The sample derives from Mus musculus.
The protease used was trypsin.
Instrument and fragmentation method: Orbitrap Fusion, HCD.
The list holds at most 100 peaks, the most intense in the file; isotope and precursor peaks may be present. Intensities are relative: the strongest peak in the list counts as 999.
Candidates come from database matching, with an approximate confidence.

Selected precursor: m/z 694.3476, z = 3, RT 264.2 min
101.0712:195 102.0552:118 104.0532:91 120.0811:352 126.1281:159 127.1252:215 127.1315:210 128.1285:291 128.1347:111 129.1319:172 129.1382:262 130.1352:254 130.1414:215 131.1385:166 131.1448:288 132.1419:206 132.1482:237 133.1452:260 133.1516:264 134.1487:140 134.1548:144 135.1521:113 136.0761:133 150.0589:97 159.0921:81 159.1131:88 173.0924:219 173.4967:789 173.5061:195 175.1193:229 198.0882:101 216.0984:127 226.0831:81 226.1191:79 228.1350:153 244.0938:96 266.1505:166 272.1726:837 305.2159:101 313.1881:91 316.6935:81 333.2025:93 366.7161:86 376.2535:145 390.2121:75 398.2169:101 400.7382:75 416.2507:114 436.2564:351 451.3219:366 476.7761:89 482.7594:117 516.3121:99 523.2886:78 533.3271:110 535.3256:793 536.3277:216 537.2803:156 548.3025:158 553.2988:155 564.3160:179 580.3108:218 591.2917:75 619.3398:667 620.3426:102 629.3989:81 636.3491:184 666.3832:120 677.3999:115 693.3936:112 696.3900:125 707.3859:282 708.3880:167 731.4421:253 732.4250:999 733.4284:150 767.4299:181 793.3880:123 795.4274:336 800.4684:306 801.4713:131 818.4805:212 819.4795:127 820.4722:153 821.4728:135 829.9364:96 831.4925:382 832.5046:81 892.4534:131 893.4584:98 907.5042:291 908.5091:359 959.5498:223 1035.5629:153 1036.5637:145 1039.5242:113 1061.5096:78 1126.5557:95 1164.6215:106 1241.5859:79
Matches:
#1 [TMTpro]-ENALVQMADGSQAQLAM - firm, 99%
PTMs: a TMTpro tag on the N-terminus; Formula: C80[13C]7H146N22[15N]2O30S2; Calculated mass: 2080.0254 Da; Error: -2.1 ppm; Share of listed intensity explained: 36%; Bonds covered: 6 of 16; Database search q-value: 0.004; Protein match: Polypyrimidine tract-binding protein 1 (Ptbp1, P17225); Order not shown by the fragments: E1-N2, M7-A16
Fragment annotation: 150.0589 is y1, 548.3025 is b2, 619.3398 is b3, 732.4250 is b4, 831.4925 is b5, 959.5498 is b6, 101.0712 is immonium Q, 102.0552 is immonium E, 104.0532 is immonium M, 305.2159 is tag ion, 126.1281 is reporter ion, 127.1252 is reporter ion, 127.1315 is reporter ion, 128.1285 is reporter ion, 128.1347 is reporter ion, 129.1319 is reporter ion, 129.1382 is reporter ion, 130.1352 is reporter ion, 130.1414 is reporter ion, 131.1385 is reporter ion, 131.1448 is reporter ion, 132.1419 is reporter ion, 132.1482 is reporter ion, 133.1452 is reporter ion, 133.1516 is reporter ion, 134.1487 is reporter ion, 134.1548 is reporter ion, 135.1521 is reporter ion, 620.3426 is b3 iso1, 733.4284 is b4 iso1